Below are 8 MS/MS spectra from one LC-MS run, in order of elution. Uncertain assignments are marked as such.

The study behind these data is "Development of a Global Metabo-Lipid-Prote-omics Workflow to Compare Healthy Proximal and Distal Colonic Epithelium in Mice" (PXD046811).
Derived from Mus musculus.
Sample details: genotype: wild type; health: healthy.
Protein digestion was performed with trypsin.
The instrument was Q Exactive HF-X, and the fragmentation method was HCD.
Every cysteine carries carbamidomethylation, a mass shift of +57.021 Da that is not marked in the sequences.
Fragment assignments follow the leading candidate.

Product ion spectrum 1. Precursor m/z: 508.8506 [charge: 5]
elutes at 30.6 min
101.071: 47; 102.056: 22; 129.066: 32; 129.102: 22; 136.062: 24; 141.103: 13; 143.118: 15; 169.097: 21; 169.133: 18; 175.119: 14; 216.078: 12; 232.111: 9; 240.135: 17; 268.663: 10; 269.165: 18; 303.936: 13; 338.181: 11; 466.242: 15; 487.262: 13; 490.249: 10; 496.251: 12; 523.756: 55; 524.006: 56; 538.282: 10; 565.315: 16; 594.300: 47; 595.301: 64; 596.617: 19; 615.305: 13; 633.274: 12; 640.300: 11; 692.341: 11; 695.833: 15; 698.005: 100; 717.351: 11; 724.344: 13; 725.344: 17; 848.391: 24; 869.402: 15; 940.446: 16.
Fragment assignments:
* 175.119 = y1 +R
* 338.181 = y2 +Y
* 466.242 = y3 +Q
* 594.300 = y5 +GA
* 692.341 = b19+++
* 101.071 = a1
* 102.056 = imm E
Likeliest peptide: QYMQ[+0.9840]MLPKEKQPVAGSEGAQYR
Conf.: very low, 20%
Runners-up: QYMQMLPKEKQ[+0.9840]PVAGSEGAQYR (very low, 20%); Q[+0.9840]YMQMLPKEKQPVAGSEGAQYR (very low, 10%); QYMQMLPKEKQPVAGSEGAQYR picked at isotope +1 (very low, 5%)

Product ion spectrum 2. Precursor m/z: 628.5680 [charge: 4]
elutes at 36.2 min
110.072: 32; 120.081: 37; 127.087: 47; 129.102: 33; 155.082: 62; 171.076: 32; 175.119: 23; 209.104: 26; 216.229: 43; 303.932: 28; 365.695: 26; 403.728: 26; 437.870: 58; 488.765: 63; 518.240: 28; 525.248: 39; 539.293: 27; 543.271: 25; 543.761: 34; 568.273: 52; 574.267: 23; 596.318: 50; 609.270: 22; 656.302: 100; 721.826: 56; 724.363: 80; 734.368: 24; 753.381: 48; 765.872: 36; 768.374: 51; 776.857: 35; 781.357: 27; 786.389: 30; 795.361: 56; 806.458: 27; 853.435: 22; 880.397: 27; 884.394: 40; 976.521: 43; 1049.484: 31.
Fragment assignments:
* 175.119 = y1 +R
* 539.293 = y5
* 596.318 = y6 +G
* 806.458 = y8 +PI
* 403.728 = y8++
* 976.521 = y10 +P[+15.9949]G
* 488.765 = y10++
* 765.872 = y16++
* 734.368 = y23+++
* 753.381 = y24+++ +G
* 786.389 = y25+++ +V
* 155.082 = b2 +GP
* 853.435 = b10
* 768.374 = b17++
* 127.087 = a2
* 543.271 = int. PHGPPG
* 110.072 = imm H
Likeliest peptide: GPVGPHGPPGKDGTSGHP[+15.9949]GPIGPP[+15.9949]GPR
Conf.: very low, 35%
Runners-up: none

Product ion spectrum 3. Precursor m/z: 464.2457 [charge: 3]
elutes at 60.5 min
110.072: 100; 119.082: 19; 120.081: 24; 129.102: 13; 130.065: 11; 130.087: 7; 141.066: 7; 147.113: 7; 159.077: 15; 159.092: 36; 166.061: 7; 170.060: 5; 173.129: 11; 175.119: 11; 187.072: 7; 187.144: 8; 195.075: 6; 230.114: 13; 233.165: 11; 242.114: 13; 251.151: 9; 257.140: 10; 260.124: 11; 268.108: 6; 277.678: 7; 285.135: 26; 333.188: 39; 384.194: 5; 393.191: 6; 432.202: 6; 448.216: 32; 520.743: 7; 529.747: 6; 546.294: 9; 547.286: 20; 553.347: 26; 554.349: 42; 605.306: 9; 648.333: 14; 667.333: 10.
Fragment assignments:
* 147.113 = y1 +K
* 605.306 = y5
* 546.294 = y9++
* 187.072 = b2 +GE
* 129.102 = y1-H2O
* 130.087 = y1-NH3
* 159.077 = a2
* 110.072 = imm H
* 159.092 = imm W
Likeliest peptide: GELHLVHWNSAK
Conf.: low, 60%
Runners-up: none

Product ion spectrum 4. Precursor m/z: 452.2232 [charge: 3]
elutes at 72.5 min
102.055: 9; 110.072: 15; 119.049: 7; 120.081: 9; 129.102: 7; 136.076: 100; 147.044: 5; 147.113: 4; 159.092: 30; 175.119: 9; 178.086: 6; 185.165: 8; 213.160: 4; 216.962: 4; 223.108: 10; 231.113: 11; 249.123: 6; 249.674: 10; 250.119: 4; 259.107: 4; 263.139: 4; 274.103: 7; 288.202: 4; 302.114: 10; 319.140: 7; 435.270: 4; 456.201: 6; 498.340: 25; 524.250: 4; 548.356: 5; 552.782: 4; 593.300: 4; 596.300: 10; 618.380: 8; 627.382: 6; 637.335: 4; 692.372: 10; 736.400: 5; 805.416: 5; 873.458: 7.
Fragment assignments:
* 319.140 = y2 +WN
* 456.201 = y3 +H
* 805.416 = y6 +HLV
* 552.782 = y9++ +GEL
* 596.300 = y10++ +S
* 302.114 = y2-NH3
* 223.108 = a2
* 185.165 = int. LV-CO
* 213.160 = int. LV
* 274.103 = int. SGE
* 102.055 = imm E
* 110.072 = imm H
* 136.076 = imm Y
* 159.092 = imm W
Likeliest peptide: YSGELHLVHWN
Conf.: high, 85%
Runners-up: none
Precursor error: +0.9 ppm
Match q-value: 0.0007
Residues whose order the peaks leave open: G3-L5, H6-V8, W10-N11

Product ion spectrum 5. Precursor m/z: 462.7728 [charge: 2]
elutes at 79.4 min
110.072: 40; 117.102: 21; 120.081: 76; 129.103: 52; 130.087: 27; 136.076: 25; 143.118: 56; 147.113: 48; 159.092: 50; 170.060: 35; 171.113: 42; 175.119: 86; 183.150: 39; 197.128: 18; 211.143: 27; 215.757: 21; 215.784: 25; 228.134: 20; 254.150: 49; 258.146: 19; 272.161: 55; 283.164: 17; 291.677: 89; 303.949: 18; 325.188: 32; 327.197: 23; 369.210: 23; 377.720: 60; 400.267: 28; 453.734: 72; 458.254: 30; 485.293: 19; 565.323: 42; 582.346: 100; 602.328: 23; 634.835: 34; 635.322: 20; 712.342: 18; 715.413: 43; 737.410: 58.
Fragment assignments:
* 175.119 = y1 +R
* 485.293 = y4 +PGR
* 582.346 = y5 +P
* 291.677 = y5++
* 327.197 = y6++ +A
* 377.720 = y7++ +T
* 171.113 = b2 +GI
* 272.161 = b3 +T
* 565.323 = y5-NH3
* 283.164 = y5-NH3++
* 737.410 = y7-NH3
* 369.210 = y7-NH3++
* 254.150 = b3-H2O
* 325.188 = b4-H2O
* 143.118 = a2
Likeliest peptide: GITAPPGRR
Conf.: very high, 99%
Runners-up: none
Precursor error: +1.0 ppm
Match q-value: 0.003
Residues whose order the peaks leave open: G1-I2, P6-R8

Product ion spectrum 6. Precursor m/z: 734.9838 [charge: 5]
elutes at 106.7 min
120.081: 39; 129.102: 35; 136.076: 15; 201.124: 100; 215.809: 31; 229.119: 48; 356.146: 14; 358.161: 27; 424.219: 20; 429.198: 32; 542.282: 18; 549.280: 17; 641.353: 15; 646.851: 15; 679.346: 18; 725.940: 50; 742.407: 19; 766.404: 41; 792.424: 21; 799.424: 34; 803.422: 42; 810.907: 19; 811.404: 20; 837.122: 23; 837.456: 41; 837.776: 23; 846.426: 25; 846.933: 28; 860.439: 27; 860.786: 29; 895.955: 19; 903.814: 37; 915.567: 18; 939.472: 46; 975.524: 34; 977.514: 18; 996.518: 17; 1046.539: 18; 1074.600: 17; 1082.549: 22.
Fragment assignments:
* 679.346 = y6
* 792.424 = y7 +I
* 860.439 = y16++
* 895.955 = y17++ +A
* 939.472 = y18++ +S
* 1046.539 = y20++ +TI
* 742.407 = b7
* 549.280 = b10++ +PEE
* 129.102 = y1-H2O
* 424.219 = b4-NH3
Likeliest peptide: QSKPVTTPEEIAQVATISAN[+0.9840]GDKDIGNIISDAMKK
Conf.: low, 40%
Runners-up: QSKPVTTPEEIAQVATISANGDKDIGN[+0.9840]IISDAMKK (very low, 25%)

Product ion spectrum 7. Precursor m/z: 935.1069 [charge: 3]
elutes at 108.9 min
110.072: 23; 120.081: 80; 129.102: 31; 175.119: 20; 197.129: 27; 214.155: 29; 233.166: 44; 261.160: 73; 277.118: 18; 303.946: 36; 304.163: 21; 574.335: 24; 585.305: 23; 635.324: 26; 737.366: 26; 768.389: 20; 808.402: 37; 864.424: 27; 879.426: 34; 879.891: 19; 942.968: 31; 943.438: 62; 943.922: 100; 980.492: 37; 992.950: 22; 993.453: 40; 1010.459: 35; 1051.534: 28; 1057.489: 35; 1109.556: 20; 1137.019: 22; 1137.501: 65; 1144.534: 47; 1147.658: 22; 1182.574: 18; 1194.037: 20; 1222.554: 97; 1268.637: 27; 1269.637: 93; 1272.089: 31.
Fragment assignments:
* 175.119 = y1 +R
* 304.163 = y2 +E
* 879.891 = y13++
* 943.922 = y15++ +GA
* 993.453 = y16++ +V
* 1057.489 = y17++ +Q
* 1137.501 = y18++ +C
* 1194.037 = y19++ +L
* 1222.554 = y20++ +G
* 1272.089 = y21++ +V
* 261.160 = b2 +IF
* 233.166 = a2
* 120.081 = imm F
Likeliest peptide: IFVGLCQVGAWGCFDEFN[+0.9840]RLEER
Conf.: high, 90%
Runners-up: none
Precursor error: +3.4 ppm
Residues whose order the peaks leave open: I1-F2, G9-A10, W11-E21

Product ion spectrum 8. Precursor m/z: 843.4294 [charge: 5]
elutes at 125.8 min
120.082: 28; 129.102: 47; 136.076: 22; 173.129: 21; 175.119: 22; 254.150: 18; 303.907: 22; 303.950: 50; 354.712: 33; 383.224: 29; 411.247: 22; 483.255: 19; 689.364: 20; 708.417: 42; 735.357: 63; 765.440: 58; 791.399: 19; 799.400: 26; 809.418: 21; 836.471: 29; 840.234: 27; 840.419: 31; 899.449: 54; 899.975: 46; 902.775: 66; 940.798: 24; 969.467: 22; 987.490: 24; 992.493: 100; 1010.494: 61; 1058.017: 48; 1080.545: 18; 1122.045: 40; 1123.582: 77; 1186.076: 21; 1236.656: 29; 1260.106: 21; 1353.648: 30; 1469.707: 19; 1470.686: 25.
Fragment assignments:
* 175.119 = y1 +R
* 411.247 = y3 +VH
* 708.417 = y6 +PSI
* 354.712 = y6++
* 765.440 = y7 +G
* 383.224 = y7++
* 836.471 = y8 +A
* 483.255 = y9++ +E
* 1080.545 = y10 +D
* 1469.707 = y13 +PEY
* 735.357 = y13++
* 799.400 = y14++ +K
* 899.449 = y16++ +IS
* 992.493 = y17++ +W
* 1058.017 = y18++ +M
* 1122.045 = y19++ +Q
* 1186.076 = y20++ +Q
* 1353.648 = y23++ +STF
* 902.775 = y23+++
* 969.467 = y25+++ +SL
* 809.418 = b6
* 1010.494 = b9 +GGS
* 1123.582 = b10 +I
* 1236.656 = b11 +L
* 254.150 = y4-NH3++
* 791.399 = b6-H2O
* 689.364 = b13-NH3++
* 120.082 = imm F
* 136.076 = imm Y
Likeliest peptide: KYSVW[+31.9898]IGGSILASLSTFQQMWISKPEYDEAGPSIVHR
Conf.: moderate, 80%
Runners-up: none